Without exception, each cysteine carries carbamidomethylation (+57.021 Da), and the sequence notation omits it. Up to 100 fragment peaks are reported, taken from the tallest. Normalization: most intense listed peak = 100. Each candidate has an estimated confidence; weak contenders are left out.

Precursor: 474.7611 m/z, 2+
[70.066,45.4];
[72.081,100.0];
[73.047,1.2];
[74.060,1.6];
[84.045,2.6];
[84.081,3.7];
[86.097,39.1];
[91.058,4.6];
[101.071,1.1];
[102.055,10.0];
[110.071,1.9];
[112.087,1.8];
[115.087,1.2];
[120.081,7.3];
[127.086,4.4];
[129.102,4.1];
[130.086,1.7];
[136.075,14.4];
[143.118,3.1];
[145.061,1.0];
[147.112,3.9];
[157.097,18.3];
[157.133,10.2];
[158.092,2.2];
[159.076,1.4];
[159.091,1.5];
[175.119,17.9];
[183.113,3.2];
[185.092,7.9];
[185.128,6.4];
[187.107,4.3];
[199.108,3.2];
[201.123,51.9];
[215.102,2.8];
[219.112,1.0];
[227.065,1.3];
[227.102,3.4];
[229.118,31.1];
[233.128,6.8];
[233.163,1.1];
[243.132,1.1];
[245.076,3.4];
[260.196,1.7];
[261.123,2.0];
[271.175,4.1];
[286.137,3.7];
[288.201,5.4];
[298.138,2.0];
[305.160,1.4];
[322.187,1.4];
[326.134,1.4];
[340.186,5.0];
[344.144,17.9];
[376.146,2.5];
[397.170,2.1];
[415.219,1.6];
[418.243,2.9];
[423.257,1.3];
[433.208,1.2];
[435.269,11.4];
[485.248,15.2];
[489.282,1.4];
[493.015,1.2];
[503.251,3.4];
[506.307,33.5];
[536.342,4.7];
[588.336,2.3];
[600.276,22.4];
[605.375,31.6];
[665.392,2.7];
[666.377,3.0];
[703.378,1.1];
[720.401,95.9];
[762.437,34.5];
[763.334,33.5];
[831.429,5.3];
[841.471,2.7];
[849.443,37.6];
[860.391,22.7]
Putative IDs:
1) VEDVAFLR (very high)
Mods: none; Theoretical neutral mass: 947.5076 Da; Precursor error: +0.0 ppm; Bonds covered: 7 of 7; Order not fixed by the main ion series: none
Fragment annotation: imm V 72.081 | y6 720.401 | a2 201.123 | imm L/I 86.097 | y7 849.443 | y4 506.307 | y5 605.375 | b2 229.118 | y1 175.119 | b3 344.144 | y3 435.269 | imm E 102.055 | imm F 120.081 | y2 288.201 | y7-H2O 831.429 | DV-CO internal 187.107 | y2-NH3 271.175 | DVA internal 286.137 | ED internal 245.076 | y3-NH3 418.243 | DV internal 215.102 | imm E-H2O 84.045 | y1-NH3 158.092 | imm R-NH3 112.087 | y4-NH3 489.282 | b3-H2O 326.134 | ED-H2O internal 227.065 | DVAF internal 433.208 | y6-NH3 703.378 | AF internal 219.112

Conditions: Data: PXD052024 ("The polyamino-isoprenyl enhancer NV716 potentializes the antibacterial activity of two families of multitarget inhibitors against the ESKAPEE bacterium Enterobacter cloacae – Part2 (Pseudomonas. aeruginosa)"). Organism of origin: Pseudomonas aeruginosa BWHPSA046. The sample: strain: PAO1; material: total cell lysate; extract: streptavidin enrichment of desthiobiotin-clicked proteins. The peptides come from proteins digested with trypsin. Mass spectrometer: Q Exactive Plus. Peaks come from MaxQuant's processed lists, in which most multiply charged fragments are given as 1+.